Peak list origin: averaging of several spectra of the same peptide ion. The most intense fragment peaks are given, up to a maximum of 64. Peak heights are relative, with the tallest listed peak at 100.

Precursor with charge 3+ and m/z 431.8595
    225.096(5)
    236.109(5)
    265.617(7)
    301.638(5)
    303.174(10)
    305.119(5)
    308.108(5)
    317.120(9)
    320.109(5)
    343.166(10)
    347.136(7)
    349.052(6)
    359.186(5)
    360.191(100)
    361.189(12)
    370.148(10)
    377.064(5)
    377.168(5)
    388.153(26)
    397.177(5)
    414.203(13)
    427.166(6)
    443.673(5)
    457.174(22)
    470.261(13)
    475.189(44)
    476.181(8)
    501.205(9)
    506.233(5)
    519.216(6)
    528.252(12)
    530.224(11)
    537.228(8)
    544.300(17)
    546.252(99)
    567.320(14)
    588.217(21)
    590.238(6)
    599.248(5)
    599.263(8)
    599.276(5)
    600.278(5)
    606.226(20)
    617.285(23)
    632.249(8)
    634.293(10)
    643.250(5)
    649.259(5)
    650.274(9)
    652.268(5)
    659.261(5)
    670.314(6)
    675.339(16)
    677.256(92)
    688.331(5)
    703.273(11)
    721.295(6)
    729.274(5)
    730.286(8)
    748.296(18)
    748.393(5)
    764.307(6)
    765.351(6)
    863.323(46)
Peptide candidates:
1. SYHSMAADAGAGR [almost certain, 99%]
Mods: none | Share of listed intensity explained: 69% | Order not shown by the fragments: S1-H3, A11-R13
Annotation:
mz,ion
225.10,internal-HS
303.17,y3
343.17,y4-NH3
360.19,y4
361.19,y4 isotope
370.15,b3-H2O
388.15,b3
414.20,y5-NH3
427.17,internal-HSMA
457.17,b4-H2O
475.19,b4
528.25,y6-H2O
546.25,y6
588.22,b5-H2O
599.28,y7-H2O
600.28,y7-NH3
606.23,b5
617.29,y7
649.26,a6
659.26,b6-H2O
670.31,y8-H2O
677.26,b6
688.33,y8
730.29,b7-H2O
748.30,b7
863.32,b8

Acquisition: Sampled organism(s): Zea mays. The spectra were recorded with CID fragmentation.